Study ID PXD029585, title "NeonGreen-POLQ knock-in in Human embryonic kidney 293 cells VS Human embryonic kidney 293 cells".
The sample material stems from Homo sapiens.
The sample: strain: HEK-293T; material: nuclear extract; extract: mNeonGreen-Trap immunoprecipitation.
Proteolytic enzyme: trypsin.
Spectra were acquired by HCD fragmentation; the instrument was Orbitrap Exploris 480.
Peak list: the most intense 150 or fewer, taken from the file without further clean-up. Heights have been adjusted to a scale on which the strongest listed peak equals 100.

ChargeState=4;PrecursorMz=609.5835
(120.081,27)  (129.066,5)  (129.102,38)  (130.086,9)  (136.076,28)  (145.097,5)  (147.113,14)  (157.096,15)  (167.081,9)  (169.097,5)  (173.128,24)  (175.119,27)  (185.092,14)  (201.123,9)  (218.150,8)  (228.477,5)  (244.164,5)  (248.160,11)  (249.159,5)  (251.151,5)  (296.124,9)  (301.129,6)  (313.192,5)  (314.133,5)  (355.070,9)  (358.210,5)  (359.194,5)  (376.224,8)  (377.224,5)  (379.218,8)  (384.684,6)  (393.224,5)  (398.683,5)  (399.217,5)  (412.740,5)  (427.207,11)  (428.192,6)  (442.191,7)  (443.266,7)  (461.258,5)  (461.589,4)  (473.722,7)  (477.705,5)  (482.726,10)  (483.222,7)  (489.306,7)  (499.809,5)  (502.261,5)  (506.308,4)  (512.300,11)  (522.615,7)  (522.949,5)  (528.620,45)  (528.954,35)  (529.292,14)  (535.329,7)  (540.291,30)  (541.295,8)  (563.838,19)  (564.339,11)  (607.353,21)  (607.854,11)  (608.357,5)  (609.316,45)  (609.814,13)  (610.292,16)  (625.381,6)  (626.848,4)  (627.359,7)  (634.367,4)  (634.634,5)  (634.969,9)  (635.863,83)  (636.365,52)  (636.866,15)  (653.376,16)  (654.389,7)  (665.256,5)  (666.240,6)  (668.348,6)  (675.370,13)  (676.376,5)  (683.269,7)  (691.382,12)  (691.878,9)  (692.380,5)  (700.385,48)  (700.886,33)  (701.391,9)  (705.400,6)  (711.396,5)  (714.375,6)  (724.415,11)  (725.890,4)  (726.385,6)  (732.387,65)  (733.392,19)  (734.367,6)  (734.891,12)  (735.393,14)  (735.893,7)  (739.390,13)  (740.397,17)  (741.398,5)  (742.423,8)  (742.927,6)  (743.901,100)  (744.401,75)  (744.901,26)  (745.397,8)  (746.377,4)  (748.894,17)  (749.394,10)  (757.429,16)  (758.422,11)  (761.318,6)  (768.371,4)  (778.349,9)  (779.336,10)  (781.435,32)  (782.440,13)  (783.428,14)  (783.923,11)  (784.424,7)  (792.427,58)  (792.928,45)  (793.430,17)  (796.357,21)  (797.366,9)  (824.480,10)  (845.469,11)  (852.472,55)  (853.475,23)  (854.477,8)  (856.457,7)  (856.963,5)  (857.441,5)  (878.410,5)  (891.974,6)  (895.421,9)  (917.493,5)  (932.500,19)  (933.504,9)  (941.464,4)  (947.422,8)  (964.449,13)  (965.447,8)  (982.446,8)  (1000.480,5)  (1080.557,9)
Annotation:
mz,ion
120.081,imm F
129.066,internal AG
157.096,internal PS-CO
167.081,internal PS-H2O
169.097,internal AP
173.128,internal LS-CO
175.119,y1
185.092,internal PS
201.123,internal LS
251.151,internal HL
296.124,internal PSE-H2O
314.133,internal PSE
376.224,y10+++
379.218,y6++
393.224,internal AAHL
427.207,b4
443.266,y7++
499.809,y8++
512.300,a5
528.620,y15+++
528.954,y15+++ M+1
529.292,y15+++ M+2
535.329,y9++
540.291,b5
541.295,b5 M+1
563.838,y10++
564.339,y10++ M+1
607.353,y11++
607.854,y11++ M+1
608.357,y11++ M+2
625.381,a6
635.863,y12++
636.365,y12++ M+1
636.866,y12++ M+2
653.376,b6
691.382,y13-H2O++
691.878,y13-H2O++ M+1
692.380,y13-H2O++ M+2
700.385,y13++
700.886,y13++ M+1
701.391,y13++ M+2
724.415,b7
734.891,y14-H2O++
735.393,y14-NH3++
735.893,y14-NH3++ M+1
740.397,y6-NH3
741.398,y6-NH3 M+1
743.901,y14++
744.401,y14++ M+1
744.901,y14++ M+2
745.397,y14++ M+3
757.429,y6
781.435,b8
782.440,b8 M+1
783.428,y15-H2O++
783.923,y15-H2O++ M+1
784.424,y15-H2O++ M+2
792.427,y15++
792.928,y15++ M+1
793.430,y15++ M+2
824.480,a9
852.472,b9
853.475,b9 M+1
854.477,b9 M+2
856.457,y17++
856.963,y17++ M+1
891.974,y18++
Candidate sequences:
1) FAAHLIAGAPSEGSGALKPELSRR (almost certain, 99%)
Theoretical neutral mass: 2434.3081 Da; Precursor mass error: -1.3 ppm; Explained intensity: 62%; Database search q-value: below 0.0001; Organism: Homo sapiens; Stretches of unproven order: F1-H4, P19-R23
Likely also present: QENHSSLVSLGGEIQTK [z=3] - y1 147.113, y2 248.160, y4 489.306, y6 675.370, b6 683.269, y7 732.387, b7 796.357, y8 845.469, b8 895.421, y9 932.500